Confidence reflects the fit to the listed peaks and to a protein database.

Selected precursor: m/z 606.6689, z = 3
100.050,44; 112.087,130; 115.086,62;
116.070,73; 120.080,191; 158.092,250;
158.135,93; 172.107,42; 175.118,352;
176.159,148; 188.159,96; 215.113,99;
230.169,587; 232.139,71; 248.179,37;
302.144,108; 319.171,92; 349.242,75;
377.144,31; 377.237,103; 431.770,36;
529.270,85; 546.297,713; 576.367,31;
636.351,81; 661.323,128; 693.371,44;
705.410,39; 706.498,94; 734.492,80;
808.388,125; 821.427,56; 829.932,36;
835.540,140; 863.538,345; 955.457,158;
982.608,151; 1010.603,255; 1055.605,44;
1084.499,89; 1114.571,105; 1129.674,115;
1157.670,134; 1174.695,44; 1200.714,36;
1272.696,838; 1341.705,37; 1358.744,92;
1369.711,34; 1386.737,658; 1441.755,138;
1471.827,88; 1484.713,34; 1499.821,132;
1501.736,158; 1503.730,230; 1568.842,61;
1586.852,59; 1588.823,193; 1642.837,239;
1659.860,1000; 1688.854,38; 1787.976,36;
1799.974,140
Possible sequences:
  [+229.1629]-FK[+229.1629]EFFDNLSGR | 99%
Mods: a TMT 6/10/11-plex tag on the N-terminus and a TMT 6/10/11-plex tag on K2; Calculated mass: 1816.9878 Da; Precursor mass error: -1.6 ppm; Explained intensity: 68%; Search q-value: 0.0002; From protein: Uncharacterized protein (NEMVEDRAFT_v1g243450, A7S7W7); Protein positions: 513-523
Ions assigned:
- Imm-R-NH3, 112.087
- Imm-F, 120.080
- y1-NH3+, 158.092
- y1+, 175.118
- y2-NH3+, 215.113
- intact tag, 230.169
- y2+, 232.139
- y3-NH3+, 302.144
- y3+, 319.171
- a1+, 349.242
- int. FDN, 377.144
- b1+, 377.237
- y5-NH3+, 529.270
- y5+, 546.297
- y6+, 661.323
- a2+, 706.498
- b2+, 734.492
- y7+, 808.388
- a3+, 835.540
- b3+, 863.538
- y8+, 955.457
- a4+, 982.608
- b4+, 1010.603
- y9+, 1084.499
- a5+, 1129.674
- b5+, 1157.670
- b6+, 1272.696
- a7+, 1358.744
- b7-NH3+, 1369.711
- b7+, 1386.737
- y10+, 1441.755
- a8+, 1471.827
- b8+, 1499.821
- b9-H2O+, 1568.842
- b9+, 1586.852

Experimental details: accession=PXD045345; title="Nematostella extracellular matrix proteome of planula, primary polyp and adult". Organism(s): Nematostella vectensis. Recorded for this sample: material: decellularized mesoglea (extracellular matrix). Proteins were proteolysed with trypsin. What were the spectra measured on? Q Exactive.